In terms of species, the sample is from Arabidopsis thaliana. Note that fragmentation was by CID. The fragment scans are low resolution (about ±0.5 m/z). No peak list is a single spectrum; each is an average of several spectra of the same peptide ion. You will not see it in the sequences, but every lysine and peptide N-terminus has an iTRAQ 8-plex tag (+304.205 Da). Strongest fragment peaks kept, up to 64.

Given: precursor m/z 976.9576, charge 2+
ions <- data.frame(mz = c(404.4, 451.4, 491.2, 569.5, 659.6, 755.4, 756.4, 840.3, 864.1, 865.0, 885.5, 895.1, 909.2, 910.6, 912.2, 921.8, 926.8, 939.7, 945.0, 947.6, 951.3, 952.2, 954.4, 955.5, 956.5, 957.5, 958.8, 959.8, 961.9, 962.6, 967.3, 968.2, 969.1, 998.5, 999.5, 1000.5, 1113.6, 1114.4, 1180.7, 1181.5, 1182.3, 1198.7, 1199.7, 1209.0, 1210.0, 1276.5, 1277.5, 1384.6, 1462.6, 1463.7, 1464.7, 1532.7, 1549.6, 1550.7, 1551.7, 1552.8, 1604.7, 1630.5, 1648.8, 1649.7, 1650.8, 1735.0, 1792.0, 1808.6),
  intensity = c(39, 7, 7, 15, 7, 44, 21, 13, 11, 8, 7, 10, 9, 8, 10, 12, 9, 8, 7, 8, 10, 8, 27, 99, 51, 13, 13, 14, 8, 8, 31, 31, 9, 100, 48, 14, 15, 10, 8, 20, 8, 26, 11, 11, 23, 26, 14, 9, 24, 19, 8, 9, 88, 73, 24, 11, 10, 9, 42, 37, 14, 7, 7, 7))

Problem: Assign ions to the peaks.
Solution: 569.5 is y5, 755.4 is y6 +W, 998.5 is y8 +NE, 1113.6 is y9 +D, 1276.5 is y10 +Y, 1462.6 is y11 +W, 1549.6 is y12 +S, 404.4 is b1 +V, 955.5 is b5, 1198.7 is b7 +NE, 1384.6 is b8 +W, 1604.7 is b10 +GY, 1532.7 is y12-NH3, 659.6 is b3-H2O, 1180.7 is b7-H2O, 968.2 is p-H2O++, 756.4 is y6 isotope, 956.5 is b5 isotope, 999.5 is y8 isotope, 1114.4 is y9 isotope, 1199.7 is b7 isotope, 1277.5 is y10 isotope, 1463.7 is y11 isotope, 1550.7 is y12 isotope

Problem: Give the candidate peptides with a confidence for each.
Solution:
- VSWYDNEWGYSSR | secure

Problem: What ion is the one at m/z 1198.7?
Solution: m/z 1198.7 corresponds to b7, i.e. the first 7 residues (VSWYDNE), charge 1+.

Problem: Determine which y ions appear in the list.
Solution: y5, y6, y8, y9, y10, y11 and y12.

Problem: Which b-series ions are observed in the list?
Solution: b1, b5, b7, b8 and b10.

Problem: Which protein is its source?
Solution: Glyceraldehyde-3-phosphate dehydrogenase GAPC2, cytosolic (GAPC2, Q9FX54), residues 315 to 327; number of other genes with the same peptide: 1.